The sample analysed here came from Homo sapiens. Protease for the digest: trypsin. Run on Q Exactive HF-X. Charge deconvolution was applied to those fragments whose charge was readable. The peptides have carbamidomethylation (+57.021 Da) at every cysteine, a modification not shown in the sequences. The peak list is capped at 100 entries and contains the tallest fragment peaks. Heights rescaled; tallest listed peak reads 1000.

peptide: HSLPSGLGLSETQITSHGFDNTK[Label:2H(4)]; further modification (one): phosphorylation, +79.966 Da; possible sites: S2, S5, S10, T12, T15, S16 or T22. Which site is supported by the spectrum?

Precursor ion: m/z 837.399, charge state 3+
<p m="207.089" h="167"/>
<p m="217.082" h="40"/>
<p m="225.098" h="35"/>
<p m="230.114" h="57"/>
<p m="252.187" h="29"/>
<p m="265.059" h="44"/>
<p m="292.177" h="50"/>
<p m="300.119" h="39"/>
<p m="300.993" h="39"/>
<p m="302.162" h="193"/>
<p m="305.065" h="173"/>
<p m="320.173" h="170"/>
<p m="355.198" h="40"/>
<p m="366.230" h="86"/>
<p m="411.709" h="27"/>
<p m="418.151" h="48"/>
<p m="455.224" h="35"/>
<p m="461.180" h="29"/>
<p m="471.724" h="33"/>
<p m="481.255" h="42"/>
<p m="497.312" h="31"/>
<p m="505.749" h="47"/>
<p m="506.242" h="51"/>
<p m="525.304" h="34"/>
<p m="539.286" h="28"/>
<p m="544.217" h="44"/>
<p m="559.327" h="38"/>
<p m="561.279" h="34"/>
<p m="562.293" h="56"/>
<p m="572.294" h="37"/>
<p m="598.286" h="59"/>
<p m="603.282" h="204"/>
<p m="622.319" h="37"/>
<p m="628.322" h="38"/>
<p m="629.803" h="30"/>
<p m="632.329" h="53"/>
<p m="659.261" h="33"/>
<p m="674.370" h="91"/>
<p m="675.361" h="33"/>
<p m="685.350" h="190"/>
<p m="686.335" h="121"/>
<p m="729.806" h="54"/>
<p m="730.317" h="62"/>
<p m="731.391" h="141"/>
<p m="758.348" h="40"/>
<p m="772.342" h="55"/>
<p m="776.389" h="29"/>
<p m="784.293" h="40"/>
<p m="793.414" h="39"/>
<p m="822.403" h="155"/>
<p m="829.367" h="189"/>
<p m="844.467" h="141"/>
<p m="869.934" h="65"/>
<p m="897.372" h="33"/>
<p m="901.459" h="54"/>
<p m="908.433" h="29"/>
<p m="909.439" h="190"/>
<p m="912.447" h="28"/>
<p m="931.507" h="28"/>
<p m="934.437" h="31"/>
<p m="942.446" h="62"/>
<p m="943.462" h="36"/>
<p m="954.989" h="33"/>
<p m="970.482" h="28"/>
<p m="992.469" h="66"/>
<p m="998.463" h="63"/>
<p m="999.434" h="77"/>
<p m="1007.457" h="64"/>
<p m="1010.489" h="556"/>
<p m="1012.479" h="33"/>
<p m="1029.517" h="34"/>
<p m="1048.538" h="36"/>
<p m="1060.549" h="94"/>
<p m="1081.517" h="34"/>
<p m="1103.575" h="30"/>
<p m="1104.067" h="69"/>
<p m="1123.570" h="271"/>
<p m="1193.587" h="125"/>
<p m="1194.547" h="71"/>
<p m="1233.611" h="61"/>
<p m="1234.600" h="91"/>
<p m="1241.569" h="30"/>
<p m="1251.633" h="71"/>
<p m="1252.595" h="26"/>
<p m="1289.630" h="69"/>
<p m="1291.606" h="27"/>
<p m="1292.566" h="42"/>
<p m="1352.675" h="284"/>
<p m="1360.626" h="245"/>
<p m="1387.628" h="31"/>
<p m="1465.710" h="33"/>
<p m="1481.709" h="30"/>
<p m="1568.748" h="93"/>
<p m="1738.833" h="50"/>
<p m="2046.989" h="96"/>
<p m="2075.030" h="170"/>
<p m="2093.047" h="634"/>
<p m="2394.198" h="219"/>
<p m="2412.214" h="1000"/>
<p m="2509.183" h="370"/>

Site = S2; peptide = HS[Phospho]LPSGLGLSETQITSHGFDNTK[Label:2H(4)]. There is a fit between b(2) at 305.065, b(3) at 418.151 and y(20) at 2093.047 and S2, and none between b(2) at 305.065, b(3) at 418.151 and y(20) at 2093.047 and S5. For b(2) at 305.065, b(8) at 829.367 and y(20) at 2093.047, S2 gives a match and placement on S10 gives none. For b(8) at 829.367, y(12) at 1352.675 and y(20) at 2093.047, S2 gives a match and placement on T12 gives none.

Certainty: almost certain
Matched peaks:
207.089  b(2)-H3PO4
217.082  internal SE
225.098  internal SH
230.114  internal TQ
252.187  y(2)
305.065  b(2)
320.173  b(3)-H3PO4
355.198  internal LPSG
366.230  y(3)
411.709  y(7)^2
418.151  b(3)
455.224  y(8)^2
471.724  b(9)^2
481.255  y(4)
505.749  y(9)^2
506.242  b(10)-H2O^2
525.304  internal PSGLGL
561.279  b(6)-H3PO4
562.293  y(10)^2
628.322  y(5)
659.261  b(6)
674.370  b(7)-H3PO4
685.350  y(6)
731.391  b(8)-H3PO4
772.342  b(7)
822.403  y(7)
829.367  b(8)
844.467  b(9)-H3PO4
869.934  y(16)^2
909.439  y(8)
931.507  b(10)-H3PO4
942.446  b(9)
954.989  y(18)^2
992.469  y(9)-H2O
1010.489  y(9)
1060.549  b(11)-H3PO4
1103.575  y(21)^2
1123.570  y(10)
1233.611  y(11)-H2O
1234.600  y(11)-NH3
1241.569  b(12)-H2O
1251.633  y(11)
1352.675  y(12)
1387.628  b(13)
1481.709  y(13)
1568.748  y(14)
2046.989  b(20)-H3PO4
2075.030  y(20)-H2O
2093.047  y(20)